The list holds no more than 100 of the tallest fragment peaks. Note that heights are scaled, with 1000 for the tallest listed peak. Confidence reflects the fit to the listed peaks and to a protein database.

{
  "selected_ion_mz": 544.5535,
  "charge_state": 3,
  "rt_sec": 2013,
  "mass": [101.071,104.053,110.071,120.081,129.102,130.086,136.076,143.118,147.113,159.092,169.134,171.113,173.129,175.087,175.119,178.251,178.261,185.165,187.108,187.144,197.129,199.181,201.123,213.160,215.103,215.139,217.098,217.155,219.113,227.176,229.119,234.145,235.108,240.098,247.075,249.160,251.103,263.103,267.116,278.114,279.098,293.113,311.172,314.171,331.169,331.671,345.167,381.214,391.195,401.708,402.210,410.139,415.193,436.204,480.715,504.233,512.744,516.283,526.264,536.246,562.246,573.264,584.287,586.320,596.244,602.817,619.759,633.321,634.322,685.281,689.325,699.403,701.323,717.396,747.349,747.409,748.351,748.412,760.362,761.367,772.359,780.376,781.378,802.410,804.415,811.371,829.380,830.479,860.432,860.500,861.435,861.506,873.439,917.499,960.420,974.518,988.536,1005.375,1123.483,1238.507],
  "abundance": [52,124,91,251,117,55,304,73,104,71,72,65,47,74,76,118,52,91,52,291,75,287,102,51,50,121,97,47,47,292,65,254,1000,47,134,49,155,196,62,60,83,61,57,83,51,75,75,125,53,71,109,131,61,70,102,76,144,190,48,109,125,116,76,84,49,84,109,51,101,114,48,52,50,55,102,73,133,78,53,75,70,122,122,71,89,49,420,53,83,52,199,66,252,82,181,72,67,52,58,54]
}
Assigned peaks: [(147.11, "y1"), (234.15, "y2"), (175.09, "y3++"), (436.20, "y4"), (573.26, "y5"), (701.32, "y6"), (772.36, "y7"), (829.38, "y8"), (415.19, "y8++"), (960.42, "y9"), (480.72, "y9++"), (1123.48, "y10"), (562.25, "y10++"), (1238.51, "y11"), (619.76, "y11++"), (685.28, "y12++"), (263.10, "b2"), (129.10, "y1-H2O"), (130.09, "y1-NH3"), (811.37, "y8-H2O"), (235.11, "a2"), (410.14, "internal-MDY"), (101.07, "imm(Q)"), (104.05, "imm(M)"), (110.07, "imm(H)"), (120.08, "imm(F)"), (136.08, "imm(Y)")]
ID: DFMDYMGAQHSDSK
Chance of being right: 99%
Mods: none
Theoretical neutral mass: 1630.6392 Da
Matched intensity: 39%
Taxon: Homo sapiens

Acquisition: Origin (species): Homo sapiens. The sample: material: cell lysate affinity pull-down; extract: anti-HA pull-down. Cleaved with trypsin. Spectra were acquired by HCD fragmentation; the instrument was Orbitrap Fusion Lumos.